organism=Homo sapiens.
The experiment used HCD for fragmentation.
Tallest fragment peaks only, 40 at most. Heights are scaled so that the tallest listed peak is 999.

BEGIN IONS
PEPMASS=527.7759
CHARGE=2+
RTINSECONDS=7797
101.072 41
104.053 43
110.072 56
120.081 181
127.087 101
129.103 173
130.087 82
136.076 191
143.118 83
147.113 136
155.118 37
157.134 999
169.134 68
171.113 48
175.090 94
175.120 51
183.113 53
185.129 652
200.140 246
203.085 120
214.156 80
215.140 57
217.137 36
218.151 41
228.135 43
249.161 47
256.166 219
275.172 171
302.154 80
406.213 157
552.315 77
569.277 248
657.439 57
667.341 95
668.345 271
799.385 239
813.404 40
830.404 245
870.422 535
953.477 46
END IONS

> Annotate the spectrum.
147.113	y1
218.151	y2
275.172	y3
406.213	y4
569.277	y5
668.345	y6
799.385	y7
870.422	y8
185.129	b2
256.166	b3
129.103	y1-H2O
130.087	y1-NH3
200.140	y2-H2O
157.134	a2
175.090	internal AM-CO
203.085	internal AM
302.154	internal AMV
104.053	imm(M)
136.076	imm(Y)

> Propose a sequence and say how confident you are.
ALAMVYMGAK - high, 99%